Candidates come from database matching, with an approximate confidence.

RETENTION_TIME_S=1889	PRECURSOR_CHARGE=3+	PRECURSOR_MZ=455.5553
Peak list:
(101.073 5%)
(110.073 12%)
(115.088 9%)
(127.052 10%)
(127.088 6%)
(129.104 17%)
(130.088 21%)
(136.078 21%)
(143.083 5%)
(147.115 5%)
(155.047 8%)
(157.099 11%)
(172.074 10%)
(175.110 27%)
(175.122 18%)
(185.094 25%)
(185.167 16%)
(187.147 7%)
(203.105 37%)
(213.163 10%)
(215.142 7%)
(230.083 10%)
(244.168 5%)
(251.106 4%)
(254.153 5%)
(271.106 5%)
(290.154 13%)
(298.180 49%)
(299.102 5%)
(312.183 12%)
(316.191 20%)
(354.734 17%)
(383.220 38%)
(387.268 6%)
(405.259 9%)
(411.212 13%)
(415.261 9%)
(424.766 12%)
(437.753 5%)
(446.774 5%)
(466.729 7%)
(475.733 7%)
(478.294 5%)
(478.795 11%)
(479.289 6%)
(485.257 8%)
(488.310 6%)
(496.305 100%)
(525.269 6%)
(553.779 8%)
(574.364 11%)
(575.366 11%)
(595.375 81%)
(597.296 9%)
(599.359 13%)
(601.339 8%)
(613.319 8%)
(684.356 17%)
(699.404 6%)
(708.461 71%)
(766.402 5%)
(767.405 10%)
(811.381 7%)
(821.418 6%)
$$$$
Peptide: GNSGVEHAQFYR (99%)
Modified residues: none
Chemical formula: C59H85N19O19
Error: +12.6 ppm
Bonds covered: 9 of 11
Residues whose order the peaks leave open: G1-N2, F10-Y11
Labelled peaks: y1 = 175.12, y3 = 485.26, y4 = 613.32, y5 = 684.36, y6 = 821.42, y6²⁺ = 411.21, y7²⁺ = 475.73, y8²⁺ = 525.27, y9²⁺ = 553.78, y10²⁺ = 597.30, b2 = 172.07, y7-H2O²⁺ = 466.73, b2-NH3 = 155.05, b4-NH3 = 299.10, imm(Q) = 101.07, imm(H) = 110.07, imm(Y) = 136.08
Probably co-isolated: TTLVIAHR (2+), giving b2 = 203.11, y2 = 312.18, b3 = 316.19, y3 = 383.22, b4 = 415.26, y4 = 496.31, y5 = 595.38, y6 = 708.46

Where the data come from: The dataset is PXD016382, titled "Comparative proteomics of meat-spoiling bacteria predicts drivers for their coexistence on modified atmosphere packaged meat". Sample conditions: material: bacterial cells; medium: meat simulation medium; time: exponential growth phase. The proteins underwent trypsin digestion. The instrument was Q Exactive HF-X, and the fragmentation method was HCD.